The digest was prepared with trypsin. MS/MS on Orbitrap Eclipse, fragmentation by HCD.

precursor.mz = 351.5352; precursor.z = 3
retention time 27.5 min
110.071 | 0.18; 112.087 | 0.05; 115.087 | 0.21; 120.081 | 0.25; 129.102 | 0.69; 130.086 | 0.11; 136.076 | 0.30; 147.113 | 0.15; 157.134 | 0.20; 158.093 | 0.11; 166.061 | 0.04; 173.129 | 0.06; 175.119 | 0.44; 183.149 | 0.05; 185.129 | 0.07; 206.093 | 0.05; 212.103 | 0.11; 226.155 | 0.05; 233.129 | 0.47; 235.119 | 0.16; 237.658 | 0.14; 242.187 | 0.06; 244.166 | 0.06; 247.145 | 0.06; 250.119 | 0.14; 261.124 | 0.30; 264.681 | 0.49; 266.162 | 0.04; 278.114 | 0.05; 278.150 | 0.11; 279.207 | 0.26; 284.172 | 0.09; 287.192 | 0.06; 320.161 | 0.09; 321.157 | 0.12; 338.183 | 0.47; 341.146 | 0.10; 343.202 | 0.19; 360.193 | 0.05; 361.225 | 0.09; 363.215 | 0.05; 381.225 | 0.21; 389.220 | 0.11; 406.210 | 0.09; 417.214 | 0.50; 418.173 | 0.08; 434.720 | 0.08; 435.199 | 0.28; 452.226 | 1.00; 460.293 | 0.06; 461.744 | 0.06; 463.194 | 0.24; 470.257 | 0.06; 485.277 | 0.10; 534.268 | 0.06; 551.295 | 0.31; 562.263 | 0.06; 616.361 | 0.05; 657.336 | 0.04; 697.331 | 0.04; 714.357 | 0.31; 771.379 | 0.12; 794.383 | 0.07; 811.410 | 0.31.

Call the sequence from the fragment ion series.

At charge 3+, a precursor m/z of 351.5352 gives a neutral mass of 1051.584 Da.

Reading from the C-terminal end, the y series starts at water plus a proton (19.018):
y1 175.119: +156.101 = R
y2 338.183: +163.064 = Y
y3 452.226: +114.043 = N
y4 551.295: +99.069 = V
y5 714.357: +163.062 = Y
y6 811.410: +97.053 = P
Delta (MH+ - last y): 241.18 = possibly K + L/I

So far the sequence reads {241.18}PYVNYR, with masses in place of the unread parts.

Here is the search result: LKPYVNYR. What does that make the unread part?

Gap 241.18 -> LK (241.179)
Total: 1051.581 Da calculated, 1051.584 Da from the precursor.

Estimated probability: 0.99
Peak annotations: 112.09 immonium R-NH3, 136.08 immonium Y, 158.09 y1-NH3, 175.12 y1, 242.19 b2, 321.16 y2-NH3, 338.18 y2, 360.19 int. PYV, 389.22 int. KPY, 406.21 y6 2+, 435.20 y3-NH3, 452.23 y3, 461.74 y7-NH3 2+, 470.26 y7 2+, 485.28 b4-NH3, 534.27 y4-NH3, 551.30 y4, 697.33 y5-NH3, 714.36 y5, 794.38 y6-NH3, 811.41 y6